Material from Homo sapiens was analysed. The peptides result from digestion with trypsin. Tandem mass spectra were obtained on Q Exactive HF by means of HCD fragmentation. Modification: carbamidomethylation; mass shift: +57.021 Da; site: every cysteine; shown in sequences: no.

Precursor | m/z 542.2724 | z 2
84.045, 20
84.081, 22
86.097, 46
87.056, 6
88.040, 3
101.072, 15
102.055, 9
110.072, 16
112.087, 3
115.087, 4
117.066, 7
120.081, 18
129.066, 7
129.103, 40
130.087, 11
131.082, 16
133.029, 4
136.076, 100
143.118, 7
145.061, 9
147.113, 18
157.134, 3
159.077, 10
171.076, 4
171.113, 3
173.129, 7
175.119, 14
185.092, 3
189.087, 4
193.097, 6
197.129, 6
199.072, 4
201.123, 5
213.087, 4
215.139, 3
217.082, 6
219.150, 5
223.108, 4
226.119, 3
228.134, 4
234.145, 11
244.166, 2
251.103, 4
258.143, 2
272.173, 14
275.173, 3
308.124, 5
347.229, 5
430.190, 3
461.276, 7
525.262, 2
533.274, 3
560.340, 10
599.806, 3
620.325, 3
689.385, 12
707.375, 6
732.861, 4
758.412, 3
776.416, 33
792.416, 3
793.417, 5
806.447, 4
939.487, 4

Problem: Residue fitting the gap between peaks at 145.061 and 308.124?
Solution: The two peaks differ by 163.063; this matches tyrosine (Y), residue mass 163.063.

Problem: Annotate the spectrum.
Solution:
imm E-H2O	84.045
imm K-NH3	84.081
imm L/I	86.097
imm N	87.056
imm E	102.055
a2	117.066
y1-H2O	129.103
y1-NH3	130.087
imm Y	136.076
b2	145.061
y1	147.113
int LS-CO	173.129
int SE-CO	189.087
int SE-H2O	199.072
int LS	201.123
int SE	217.082
int YS-CO	223.108
int NL	228.134
y2	234.145
int YS	251.103
b3	308.124
y3	347.229
y4	461.276
y5	560.340
y6	689.385
y7-H2O	758.412
y7	776.416
y8	939.487

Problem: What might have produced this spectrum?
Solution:
1. SGYSEVNLSK [0.99]

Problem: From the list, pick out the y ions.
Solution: y1, y2, y3, y4, y5, y6, y7 and y8.

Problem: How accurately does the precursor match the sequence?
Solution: The theoretical value, m/z 542.2695, yields a relative error of +5.4 ppm.